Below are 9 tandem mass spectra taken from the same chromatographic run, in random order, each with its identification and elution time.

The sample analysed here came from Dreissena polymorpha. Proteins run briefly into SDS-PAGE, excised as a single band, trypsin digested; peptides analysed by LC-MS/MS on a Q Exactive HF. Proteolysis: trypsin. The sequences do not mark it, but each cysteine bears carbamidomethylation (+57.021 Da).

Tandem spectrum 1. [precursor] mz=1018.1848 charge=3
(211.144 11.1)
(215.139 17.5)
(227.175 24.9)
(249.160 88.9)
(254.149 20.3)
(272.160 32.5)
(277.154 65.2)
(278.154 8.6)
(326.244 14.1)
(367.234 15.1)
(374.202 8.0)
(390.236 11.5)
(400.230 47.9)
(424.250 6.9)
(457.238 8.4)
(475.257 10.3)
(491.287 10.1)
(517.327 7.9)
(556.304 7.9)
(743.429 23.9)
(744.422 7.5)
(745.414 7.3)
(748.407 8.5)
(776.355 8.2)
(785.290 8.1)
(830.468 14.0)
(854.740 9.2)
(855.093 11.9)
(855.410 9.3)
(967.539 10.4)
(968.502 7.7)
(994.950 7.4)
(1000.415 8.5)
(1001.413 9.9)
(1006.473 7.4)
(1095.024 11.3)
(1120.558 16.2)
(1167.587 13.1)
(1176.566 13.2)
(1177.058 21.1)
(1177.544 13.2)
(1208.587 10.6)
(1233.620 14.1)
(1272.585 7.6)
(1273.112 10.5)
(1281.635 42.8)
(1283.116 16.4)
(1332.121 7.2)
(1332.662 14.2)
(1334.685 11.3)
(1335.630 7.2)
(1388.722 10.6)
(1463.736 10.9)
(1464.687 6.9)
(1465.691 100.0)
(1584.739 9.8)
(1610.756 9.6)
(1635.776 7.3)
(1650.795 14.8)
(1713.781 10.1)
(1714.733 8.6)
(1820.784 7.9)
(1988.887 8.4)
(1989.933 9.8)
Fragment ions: a2 (249.160); b2 (277.154); y21++ (1281.635); y6 (743.429); y19++ M+1 (1177.058); y7 (830.468); y19++ (1176.566); y10 (1167.587); b3 (390.236); y18++ (1095.024); y23++ (1388.722); y21-NH3++ (1273.112); y8 (967.539); y8-H2O++ (475.257); y14 (1713.781); b4 (491.287); y13 (1584.739); y4 (517.327)
Top candidate: YILTPIYTVFKECQEAEHSPELKEK
Probability correct: 99%
RT: 68.8 min

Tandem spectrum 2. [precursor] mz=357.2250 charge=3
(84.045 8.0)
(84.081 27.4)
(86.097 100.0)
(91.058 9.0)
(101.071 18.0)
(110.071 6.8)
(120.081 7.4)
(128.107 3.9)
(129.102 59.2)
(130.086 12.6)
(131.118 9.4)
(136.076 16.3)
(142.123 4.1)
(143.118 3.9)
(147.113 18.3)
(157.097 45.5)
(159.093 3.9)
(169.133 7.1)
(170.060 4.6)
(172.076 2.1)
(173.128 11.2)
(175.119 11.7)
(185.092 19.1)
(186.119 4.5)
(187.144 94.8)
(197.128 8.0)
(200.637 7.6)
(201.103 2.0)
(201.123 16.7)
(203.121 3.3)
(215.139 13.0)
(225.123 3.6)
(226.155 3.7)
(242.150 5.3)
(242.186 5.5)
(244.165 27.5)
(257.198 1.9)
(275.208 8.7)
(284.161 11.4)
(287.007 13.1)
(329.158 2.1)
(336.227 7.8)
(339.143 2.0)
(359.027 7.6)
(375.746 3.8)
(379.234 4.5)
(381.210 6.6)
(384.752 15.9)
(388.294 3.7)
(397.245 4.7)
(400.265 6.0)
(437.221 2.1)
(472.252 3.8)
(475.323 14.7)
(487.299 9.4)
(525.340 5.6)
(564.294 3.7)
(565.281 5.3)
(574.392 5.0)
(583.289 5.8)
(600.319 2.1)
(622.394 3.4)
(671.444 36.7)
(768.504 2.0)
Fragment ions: L/I immonium (86.097); a2 (187.144); y1-H2O (129.102); internal-SP-CO (157.097); y6 (671.444); K-NH3 immonium (84.081); internal-SP (185.092); y1 (147.113); internal-LS (201.123); y7++ (384.752); y4 (475.323); b2 (215.139); y1-NH3 (130.086); b3-H2O (284.161); internal-LS-CO (173.128); y2 (275.208); b2-H2O (197.128); y6++ (336.227); b4-H2O (381.210); internal-PVSLK (525.340); internal-LK (242.186); y5 (574.392); internal-PVSL (397.245); y7-H2O++ (375.746); y3 (388.294); internal-PPVSLK (622.394); y7 (768.504); y2-H2O (257.198)
Top candidate: TLSPPVSLKK
Probability correct: 99%
RT: 35.2 min

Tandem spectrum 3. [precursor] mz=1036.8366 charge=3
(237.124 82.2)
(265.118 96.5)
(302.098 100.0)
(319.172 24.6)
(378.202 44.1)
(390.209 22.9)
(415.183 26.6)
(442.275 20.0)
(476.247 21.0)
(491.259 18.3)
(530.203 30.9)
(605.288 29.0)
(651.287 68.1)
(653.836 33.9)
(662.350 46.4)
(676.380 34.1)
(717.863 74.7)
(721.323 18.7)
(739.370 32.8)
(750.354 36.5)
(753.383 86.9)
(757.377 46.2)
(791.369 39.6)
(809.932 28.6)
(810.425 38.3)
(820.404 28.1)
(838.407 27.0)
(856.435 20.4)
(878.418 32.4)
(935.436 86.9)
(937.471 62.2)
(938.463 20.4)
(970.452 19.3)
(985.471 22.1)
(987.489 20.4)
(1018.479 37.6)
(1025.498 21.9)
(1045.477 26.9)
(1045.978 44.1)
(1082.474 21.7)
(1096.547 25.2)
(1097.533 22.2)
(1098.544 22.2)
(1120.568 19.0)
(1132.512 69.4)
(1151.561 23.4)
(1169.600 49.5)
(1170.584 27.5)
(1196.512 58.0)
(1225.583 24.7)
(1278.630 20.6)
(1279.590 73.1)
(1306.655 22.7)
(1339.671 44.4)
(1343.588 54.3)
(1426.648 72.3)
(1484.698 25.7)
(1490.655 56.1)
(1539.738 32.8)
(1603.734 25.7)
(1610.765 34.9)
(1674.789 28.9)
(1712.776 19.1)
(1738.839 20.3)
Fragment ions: b3 (302.098); y9 (935.436); b14++ (753.383); y5-H2O++ (237.124); b13++ (717.863); y12-CH4SO (1279.590); y13-CH4SO (1426.648); y11-CH4SO (1132.512); y6 (651.287); y11 (1196.512); y13 (1490.655); y12 (1343.588); b11 (1169.600); b7 (757.377); y10-CH4SO (1018.479); y7 (750.354); y15-CH4SO (1610.765); b12++ (653.836); b7-H2O (739.370); y14-CH4SO (1539.738); y8 (878.418); b5 (530.203); y15 (1674.789); b15++ (809.932); b4 (415.183); y14 (1603.734); y3 (319.172); y4 (390.209); b12 (1306.655); b9 (985.471); y10 (1082.474); b8 (856.435); y16-CH4SO (1738.839); y17++ (970.452); y5 (491.259)
Top candidate: DADLDKVVELAHQALFFNM(+15.99)GQVCTAGSR
Probability correct: 99%
RT: 83.2 min

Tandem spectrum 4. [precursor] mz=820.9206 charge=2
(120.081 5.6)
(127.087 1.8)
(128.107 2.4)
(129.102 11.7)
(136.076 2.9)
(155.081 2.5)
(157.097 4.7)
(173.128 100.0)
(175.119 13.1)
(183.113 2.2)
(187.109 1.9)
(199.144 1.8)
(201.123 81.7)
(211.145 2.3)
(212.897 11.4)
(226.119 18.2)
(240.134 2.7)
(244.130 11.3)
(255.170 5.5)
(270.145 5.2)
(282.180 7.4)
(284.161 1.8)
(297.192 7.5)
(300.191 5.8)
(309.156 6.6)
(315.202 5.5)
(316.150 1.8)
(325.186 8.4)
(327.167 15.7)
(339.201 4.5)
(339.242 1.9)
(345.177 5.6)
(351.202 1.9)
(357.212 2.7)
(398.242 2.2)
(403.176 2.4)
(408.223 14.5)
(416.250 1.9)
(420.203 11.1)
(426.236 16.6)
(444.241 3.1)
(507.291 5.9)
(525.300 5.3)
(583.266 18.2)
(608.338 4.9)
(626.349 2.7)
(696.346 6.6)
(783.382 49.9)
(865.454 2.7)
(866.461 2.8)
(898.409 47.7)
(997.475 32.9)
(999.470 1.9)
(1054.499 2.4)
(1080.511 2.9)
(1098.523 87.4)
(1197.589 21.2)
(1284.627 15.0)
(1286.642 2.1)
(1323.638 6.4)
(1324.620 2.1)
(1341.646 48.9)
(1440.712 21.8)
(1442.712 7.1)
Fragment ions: a2 (173.128); y10 (1098.523); b2 (201.123); y7 (783.382); y13 (1341.646); y8 (898.409); y9 (997.475); y14 (1440.712); y11 (1197.589); internal-VGS-H2O (226.119); y5 (583.266); b5-H2O (426.236); y12 (1284.627); y1 (175.119); internal-VG-CO (129.102); internal-VGS (244.130); y4 (420.203); b3-H2O (282.180); y6 (696.346); y13-H2O (1323.638); b3 (300.191); internal-GSVT (345.177); b6-H2O (525.300); internal-VG (157.097); b4-H2O (339.201); b5 (444.241); y10-H2O (1080.511); Y immonium (136.076); b4 (357.212); b7-H2O (626.349); y4-NH3 (403.176); b2-H2O (183.113); y13-NH3 (1324.620); a5 (416.250); internal-SV (187.109); internal-VV (199.144); internal-TVD (316.150)
Top candidate: TVVGSVTVDSIYGGMR
Probability correct: 99%
RT: 67.5 min

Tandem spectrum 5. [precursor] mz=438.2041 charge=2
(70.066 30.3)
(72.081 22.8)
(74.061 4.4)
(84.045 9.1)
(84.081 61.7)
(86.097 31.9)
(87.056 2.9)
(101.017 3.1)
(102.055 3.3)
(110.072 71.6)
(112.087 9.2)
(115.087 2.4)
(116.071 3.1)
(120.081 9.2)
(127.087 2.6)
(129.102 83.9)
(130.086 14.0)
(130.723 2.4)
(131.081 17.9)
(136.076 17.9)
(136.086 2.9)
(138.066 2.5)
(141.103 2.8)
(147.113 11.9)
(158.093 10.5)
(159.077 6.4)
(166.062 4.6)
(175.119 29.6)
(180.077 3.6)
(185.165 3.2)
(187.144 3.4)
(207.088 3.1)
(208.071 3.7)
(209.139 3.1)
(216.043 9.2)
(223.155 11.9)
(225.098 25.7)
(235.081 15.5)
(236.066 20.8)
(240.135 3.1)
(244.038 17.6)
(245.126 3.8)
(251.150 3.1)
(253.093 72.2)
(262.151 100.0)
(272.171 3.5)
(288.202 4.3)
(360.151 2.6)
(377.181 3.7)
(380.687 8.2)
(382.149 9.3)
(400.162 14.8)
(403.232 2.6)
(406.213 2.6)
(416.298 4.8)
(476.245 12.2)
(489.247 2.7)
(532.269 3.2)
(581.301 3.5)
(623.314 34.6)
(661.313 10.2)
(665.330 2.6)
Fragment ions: y2 (262.151); b2 (253.093); H immonium (110.072); y5 (623.314); y1 (175.119); a2 (225.098); V immonium (72.081); b2-H2O (235.081); b3 (400.162); y4 (476.245); y1-NH3 (158.093); b3-H2O (382.149); R-NH3 immonium (112.087); F immonium (120.081); y6++ (380.687); y2-NH3 (245.126); y3 (377.181); y3-NH3 (360.151)
Top candidate: DHFVDSR
Probability correct: 99%
RT: 16.9 min

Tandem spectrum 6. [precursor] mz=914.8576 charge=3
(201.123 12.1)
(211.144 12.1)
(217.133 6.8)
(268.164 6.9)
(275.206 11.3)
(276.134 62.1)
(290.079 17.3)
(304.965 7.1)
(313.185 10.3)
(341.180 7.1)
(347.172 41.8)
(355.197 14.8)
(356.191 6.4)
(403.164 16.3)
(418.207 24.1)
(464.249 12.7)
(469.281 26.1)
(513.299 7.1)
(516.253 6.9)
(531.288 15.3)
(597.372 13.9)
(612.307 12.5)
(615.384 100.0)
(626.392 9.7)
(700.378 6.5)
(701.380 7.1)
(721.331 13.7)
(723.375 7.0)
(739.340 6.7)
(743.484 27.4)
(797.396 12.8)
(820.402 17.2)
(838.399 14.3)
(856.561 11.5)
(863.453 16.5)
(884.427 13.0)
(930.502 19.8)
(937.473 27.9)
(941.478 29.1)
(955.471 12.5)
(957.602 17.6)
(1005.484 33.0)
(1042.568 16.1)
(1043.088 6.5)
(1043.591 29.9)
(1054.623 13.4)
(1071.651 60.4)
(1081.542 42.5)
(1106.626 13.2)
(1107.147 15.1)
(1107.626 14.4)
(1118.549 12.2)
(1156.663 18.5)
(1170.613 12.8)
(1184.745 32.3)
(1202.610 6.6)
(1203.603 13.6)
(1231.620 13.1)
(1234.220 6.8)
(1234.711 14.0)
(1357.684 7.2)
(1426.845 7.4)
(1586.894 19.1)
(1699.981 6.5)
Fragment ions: y6 (615.384); b2 (276.134); y10 (1071.651); b3 (347.172); y11 (1184.745); b10 (1043.591); y7 (743.484); b4 (418.207); b9 (930.502); y14 (1586.894); b11 (1156.663); y9 (957.602); internal-CE (290.079); internal-LCE (403.164); b5 (531.288); y23++ M+1 (1234.711); y6-H2O (597.372); y10-NH3 (1054.623); y20++ (1106.626); y8 (856.561); y2 (275.206); y13 (1426.845); internal-PGSV (341.180); b10-H2O++ (513.299); b13++ (723.375); y23++ (1234.220); y15 (1699.981)
Top candidate: FQAALKDGVLLCELINTLKPGSVKK
Probability correct: 99%
RT: 77.6 min

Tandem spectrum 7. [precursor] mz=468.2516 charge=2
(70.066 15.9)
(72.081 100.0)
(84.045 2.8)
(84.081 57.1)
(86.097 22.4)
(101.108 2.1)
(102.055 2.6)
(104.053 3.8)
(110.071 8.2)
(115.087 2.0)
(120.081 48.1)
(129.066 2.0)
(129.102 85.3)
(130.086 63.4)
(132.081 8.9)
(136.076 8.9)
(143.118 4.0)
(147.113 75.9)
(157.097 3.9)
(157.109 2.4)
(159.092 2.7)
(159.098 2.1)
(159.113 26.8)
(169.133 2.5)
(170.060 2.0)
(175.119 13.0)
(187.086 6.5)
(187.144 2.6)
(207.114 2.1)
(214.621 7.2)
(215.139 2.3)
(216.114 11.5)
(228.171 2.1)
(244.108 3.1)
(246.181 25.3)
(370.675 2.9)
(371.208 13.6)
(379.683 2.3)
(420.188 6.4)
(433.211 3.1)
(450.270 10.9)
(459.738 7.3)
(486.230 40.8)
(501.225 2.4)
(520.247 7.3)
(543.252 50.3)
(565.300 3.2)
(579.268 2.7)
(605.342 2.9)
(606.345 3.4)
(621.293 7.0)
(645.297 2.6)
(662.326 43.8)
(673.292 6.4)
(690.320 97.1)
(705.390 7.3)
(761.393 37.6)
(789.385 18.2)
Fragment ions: V immonium (72.081); b6 (690.320); y1-H2O (129.102); y1 (147.113); y1-NH3 (130.086); K-NH3 immonium (84.081); b5 (543.252); F immonium (120.081); a6 (662.326); b4 (486.230); a7 (761.393); y2 (246.181); b7 (789.385); b3 (371.208); y4 (450.270); prec-NH3++ (459.738); b6-NH3 (673.292); y5 (565.300); K immonium (101.108); y2-H2O (228.171)
Top candidate: RVDDGFVK
Probability correct: 99%
RT: 24.6 min

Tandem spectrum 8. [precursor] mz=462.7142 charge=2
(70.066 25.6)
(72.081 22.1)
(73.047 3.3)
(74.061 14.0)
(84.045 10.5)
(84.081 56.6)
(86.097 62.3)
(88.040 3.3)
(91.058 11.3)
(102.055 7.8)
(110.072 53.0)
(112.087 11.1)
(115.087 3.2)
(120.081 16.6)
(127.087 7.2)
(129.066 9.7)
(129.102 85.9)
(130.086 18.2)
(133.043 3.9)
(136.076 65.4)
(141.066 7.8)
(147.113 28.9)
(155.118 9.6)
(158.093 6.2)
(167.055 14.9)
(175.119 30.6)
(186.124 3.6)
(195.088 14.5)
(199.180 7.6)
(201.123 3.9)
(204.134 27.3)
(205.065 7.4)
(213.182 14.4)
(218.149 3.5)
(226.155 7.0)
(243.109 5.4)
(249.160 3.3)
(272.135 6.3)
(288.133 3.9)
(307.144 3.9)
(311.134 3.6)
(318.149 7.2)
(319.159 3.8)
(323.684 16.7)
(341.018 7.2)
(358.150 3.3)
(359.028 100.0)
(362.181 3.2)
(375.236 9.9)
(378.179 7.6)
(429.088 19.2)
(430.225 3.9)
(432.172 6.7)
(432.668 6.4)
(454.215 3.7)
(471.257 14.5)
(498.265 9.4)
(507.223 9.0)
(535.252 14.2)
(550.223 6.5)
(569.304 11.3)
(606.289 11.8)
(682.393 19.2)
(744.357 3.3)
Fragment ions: y1-H2O (129.102); Y immonium (136.076); K-NH3 immonium (84.081); H immonium (110.072); y1 (147.113); y2 (204.134); y1-NH3 (130.086); F immonium (120.081); b2 (195.088); T immonium (74.061); y3 (319.159); y2-H2O (186.124); D immonium (88.040); b3 (358.150)
Top candidate: HGYTFDGK
Probability correct: 95%
RT: 22.2 min

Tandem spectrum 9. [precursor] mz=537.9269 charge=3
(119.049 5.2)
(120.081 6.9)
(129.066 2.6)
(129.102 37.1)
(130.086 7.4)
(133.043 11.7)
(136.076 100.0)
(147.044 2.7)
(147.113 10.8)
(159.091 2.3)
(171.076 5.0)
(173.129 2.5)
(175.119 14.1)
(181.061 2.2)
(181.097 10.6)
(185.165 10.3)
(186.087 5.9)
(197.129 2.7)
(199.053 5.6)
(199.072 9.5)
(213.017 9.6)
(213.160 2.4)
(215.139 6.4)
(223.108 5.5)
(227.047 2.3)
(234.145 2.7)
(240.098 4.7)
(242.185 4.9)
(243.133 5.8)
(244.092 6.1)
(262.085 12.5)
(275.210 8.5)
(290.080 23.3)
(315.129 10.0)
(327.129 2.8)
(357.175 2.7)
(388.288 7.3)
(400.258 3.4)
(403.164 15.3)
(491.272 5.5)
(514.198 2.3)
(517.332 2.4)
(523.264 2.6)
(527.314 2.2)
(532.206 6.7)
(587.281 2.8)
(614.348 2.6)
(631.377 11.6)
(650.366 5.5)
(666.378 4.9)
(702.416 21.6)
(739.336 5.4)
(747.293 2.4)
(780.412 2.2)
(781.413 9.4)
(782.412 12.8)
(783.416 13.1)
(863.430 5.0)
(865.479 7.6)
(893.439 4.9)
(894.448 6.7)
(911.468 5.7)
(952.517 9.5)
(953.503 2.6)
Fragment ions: Y immonium (136.076); y1-H2O (129.102); b2 (290.080); y6 (702.416); b3 (403.164); a2 (262.085); a1 (133.043); y5 (631.377); y1 (147.113); internal-ANE (315.129); y8 (952.517); y2 (275.210); y7 (865.479); y1-NH3 (130.086); y3 (388.288); b4 (532.206); internal-EI-CO (215.139); internal-NE (244.092); internal-AN (186.087); internal-EI (243.133); internal-LK (242.185); internal-NEL (357.175); y5-NH3 (614.348); y4 (517.332); b6 (747.293); b4-H2O (514.198)
Top candidate: CEIEQSYANELKK
Probability correct: 99%
RT: 37.5 min